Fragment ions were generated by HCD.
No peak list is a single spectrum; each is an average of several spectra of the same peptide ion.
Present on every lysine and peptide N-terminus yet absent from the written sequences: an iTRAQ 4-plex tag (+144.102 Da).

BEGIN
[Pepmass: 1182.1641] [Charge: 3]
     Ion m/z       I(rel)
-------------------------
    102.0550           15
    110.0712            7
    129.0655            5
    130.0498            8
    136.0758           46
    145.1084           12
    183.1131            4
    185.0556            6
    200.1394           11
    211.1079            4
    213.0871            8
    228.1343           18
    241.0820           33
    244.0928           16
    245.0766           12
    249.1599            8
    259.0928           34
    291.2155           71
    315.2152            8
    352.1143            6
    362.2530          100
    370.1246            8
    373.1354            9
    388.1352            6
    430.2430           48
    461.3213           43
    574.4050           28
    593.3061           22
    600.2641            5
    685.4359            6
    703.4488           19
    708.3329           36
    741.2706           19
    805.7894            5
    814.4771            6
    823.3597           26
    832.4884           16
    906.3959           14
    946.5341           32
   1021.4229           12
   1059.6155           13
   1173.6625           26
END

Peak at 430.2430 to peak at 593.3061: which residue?
Here the gap is 163.0631, a match for tyrosine (Y) with its residue mass of 163.0633.

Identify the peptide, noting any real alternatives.
GLDYDDT[Phospho]DDDDDEEEEYINLNEELVAK
ID confidence: secure, 99%

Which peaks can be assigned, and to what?
y1 = 291.2155, y2 = 362.2530, y3 = 461.3213, y4 = 574.4050, y5 = 703.4488, y6 = 832.4884, y7 = 946.5341, y8 = 1059.6155, y9 = 1173.6625, b2 = 315.2152, b3 = 430.2430, b4 = 593.3061, b5 = 708.3329, b6 = 823.3597, y5-H2O = 685.4359, y6-H2O = 814.4771, b7-H3PO4 = 906.3959, b8-H3PO4 = 1021.4229, internal IN-CO = 200.1394, internal IN = 228.1343, internal EE-H2O = 241.0820, internal NE = 244.0928, internal DE = 245.0766, internal EE = 259.0928, internal EEE-H2O = 370.1246, internal NEE = 373.1354, internal EEE = 388.1352, imm. E = 102.0550, imm. Y = 136.0758, intact tag = 145.1084

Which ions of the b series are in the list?
b2, b3, b4, b5 and b6.

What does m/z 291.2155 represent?
At m/z 291.2155: y1, corresponding to the last residue (K), charge 1+.